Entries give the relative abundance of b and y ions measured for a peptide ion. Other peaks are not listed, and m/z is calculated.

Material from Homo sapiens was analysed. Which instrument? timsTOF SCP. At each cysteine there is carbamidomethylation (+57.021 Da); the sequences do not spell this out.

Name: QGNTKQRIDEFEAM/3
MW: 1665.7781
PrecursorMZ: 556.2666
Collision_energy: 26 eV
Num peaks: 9
221.095 44 y2
401.178 37 b4
529.273 19 b5
569.763 55 y9²⁺
585.797 48 b10²⁺
659.331 53 b11²⁺
723.852 78 b12²⁺
741.356 100 y12²⁺
759.371 40 b13²⁺

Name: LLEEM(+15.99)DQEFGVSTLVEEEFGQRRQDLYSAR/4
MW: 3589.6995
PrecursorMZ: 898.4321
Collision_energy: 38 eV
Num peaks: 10
227.175 98 b2
356.218 63 b3
485.261 27 b4
582.815 68 y9²⁺
609.336 34 y5
632.296 70 b5
646.845 100 y10²⁺
747.323 72 b6
748.889 63 y12²⁺
942.453 60 y15²⁺

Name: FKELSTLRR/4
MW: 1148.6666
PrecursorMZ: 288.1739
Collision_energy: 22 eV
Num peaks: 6
316.696 100 y5²⁺
373.238 71 y6²⁺
405.213 69 b3
437.759 75 y7²⁺
444.304 57 y3
632.384 24 y5

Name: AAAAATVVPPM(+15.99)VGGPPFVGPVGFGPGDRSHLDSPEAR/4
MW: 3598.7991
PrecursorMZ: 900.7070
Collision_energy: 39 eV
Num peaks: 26
214.119 36 b3
246.156 49 y2
285.156 38 b4
356.193 25 b5
375.199 29 y3
394.201 24 y7²⁺
457.241 31 b6
472.251 29 y4
556.309 29 b7
559.283 100 y5
584.297 12 y10²⁺
655.377 35 b8
718.847 53 y13²⁺
747.358 14 y14²⁺
787.394 27 y7
849.403 28 y16²⁺
898.937 34 y17²⁺
947.464 31 y18²⁺
975.974 36 y19²⁺
996.518 10 b11
1011.485 33 y9
1099.043 6 y21²⁺
1147.569 20 y22²⁺
1152.608 6 b13
1253.117 27 y25²⁺
1338.684 5 b29²⁺

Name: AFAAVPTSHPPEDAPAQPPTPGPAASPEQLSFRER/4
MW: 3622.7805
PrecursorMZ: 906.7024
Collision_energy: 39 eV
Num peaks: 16
219.113 13 b2
290.150 18 b3
361.187 100 b4
460.255 33 b5
460.263 16 y3
581.304 21 y9²⁺
658.356 11 b7
694.363 7 y5
695.857 19 y12²⁺
744.384 13 y13²⁺
745.388 19 b8
821.421 19 y15²⁺
920.471 15 y17²⁺
968.997 24 y18²⁺
1033.027 9 y19²⁺
1117.547 15 b23²⁺

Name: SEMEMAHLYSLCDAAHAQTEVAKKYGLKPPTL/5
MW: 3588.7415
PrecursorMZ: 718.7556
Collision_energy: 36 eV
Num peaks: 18
330.202 37 y3
348.122 21 b3
427.255 100 y4
508.811 16 y9²⁺
555.350 21 y5
657.911 18 y12²⁺
679.243 23 b6
725.456 12 y7
816.302 21 b7
836.985 32 y15²⁺
855.352 17 b15²⁺
872.504 26 y16²⁺
888.519 4 y8
959.400 35 b17²⁺
1016.614 16 y9
1092.449 26 b9
1144.709 11 y10
1179.481 27 b10

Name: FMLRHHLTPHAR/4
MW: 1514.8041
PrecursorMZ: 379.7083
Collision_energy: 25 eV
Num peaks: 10
240.638 72 y4²⁺
383.215 83 y3
411.713 95 b6²⁺
416.233 100 y7²⁺
480.268 61 y4
548.301 8 b4
581.315 24 y5
619.355 72 y10²⁺
685.360 36 b5
694.399 22 y6

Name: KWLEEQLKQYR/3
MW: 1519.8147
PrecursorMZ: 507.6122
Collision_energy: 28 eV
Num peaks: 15
338.182 51 y2
407.708 95 b6²⁺
428.266 45 b3
466.241 81 y3
482.764 95 y7²⁺
547.285 35 y8²⁺
594.336 44 y4
603.828 54 y9²⁺
673.859 26 b10²⁺
686.351 100 b5
696.867 70 y10²⁺
707.420 74 y5
835.478 43 y6
964.521 20 y7
1093.564 31 y8

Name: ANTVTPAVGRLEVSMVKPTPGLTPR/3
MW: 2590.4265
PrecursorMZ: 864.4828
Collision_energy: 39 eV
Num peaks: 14
287.135 71 b3
373.219 38 y3
386.203 96 b4
483.790 30 y9²⁺
487.251 95 b5
533.324 100 y10²⁺
543.325 63 y5
640.378 15 y6
741.425 51 y7
754.409 64 b8
813.438 52 b16²⁺
838.478 77 y8
1103.622 48 y21²⁺
1308.727 64 b13

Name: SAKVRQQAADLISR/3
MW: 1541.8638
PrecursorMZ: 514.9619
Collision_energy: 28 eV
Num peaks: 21
262.151 89 y2
335.703 98 b6²⁺
375.235 67 y3
386.240 70 b4
399.733 71 b7²⁺
488.319 25 y4
501.272 100 y9²⁺
579.323 94 y10²⁺
584.825 56 b11²⁺
603.346 86 y5
628.857 75 y11²⁺
670.399 10 b6
674.383 63 y6
692.905 69 y12²⁺
728.423 56 y13²⁺
745.420 94 y7
869.495 33 b8
873.479 35 y8
940.532 60 b9
1001.537 20 y9
1055.559 12 b10

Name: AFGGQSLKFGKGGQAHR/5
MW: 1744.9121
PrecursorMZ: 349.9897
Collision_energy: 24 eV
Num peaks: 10
312.178 51 y2
383.215 75 y3
405.720 100 y8²⁺
479.254 62 y9²⁺
511.274 66 y4
543.302 69 y10²⁺
568.295 100 y5
625.316 53 y6
810.433 56 y8
957.501 47 y9